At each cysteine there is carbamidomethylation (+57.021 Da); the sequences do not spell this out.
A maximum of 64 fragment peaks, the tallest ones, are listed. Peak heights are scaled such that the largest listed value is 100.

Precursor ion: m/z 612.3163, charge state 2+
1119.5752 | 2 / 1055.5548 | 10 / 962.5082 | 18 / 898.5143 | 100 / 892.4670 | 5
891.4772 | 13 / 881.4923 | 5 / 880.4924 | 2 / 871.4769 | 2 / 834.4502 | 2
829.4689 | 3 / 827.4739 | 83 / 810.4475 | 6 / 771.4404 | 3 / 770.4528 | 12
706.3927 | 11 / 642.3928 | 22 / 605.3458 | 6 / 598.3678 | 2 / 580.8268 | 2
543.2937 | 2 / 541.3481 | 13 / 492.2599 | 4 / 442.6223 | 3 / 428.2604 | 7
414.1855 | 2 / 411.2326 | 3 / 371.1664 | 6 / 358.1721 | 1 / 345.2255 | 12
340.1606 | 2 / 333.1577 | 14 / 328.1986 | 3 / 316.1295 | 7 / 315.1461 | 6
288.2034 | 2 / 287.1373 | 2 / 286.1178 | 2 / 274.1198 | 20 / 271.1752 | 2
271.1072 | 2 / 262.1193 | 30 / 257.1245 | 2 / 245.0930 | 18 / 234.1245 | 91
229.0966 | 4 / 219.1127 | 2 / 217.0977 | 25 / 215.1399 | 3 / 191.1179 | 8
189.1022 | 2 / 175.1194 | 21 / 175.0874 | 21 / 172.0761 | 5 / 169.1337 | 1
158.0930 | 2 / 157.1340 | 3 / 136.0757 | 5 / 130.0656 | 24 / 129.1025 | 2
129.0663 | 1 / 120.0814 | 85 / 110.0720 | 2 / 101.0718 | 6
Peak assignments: -
Leading candidate: unknown
Measured neutral mass: 1222.618 Da

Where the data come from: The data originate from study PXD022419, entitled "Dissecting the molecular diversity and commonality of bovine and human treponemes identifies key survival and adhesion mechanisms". Sample conditions: organism: Treponema sp. T19; material: cell pellet. The proteins underwent trypsin digestion. Source instrument: Q Exactive.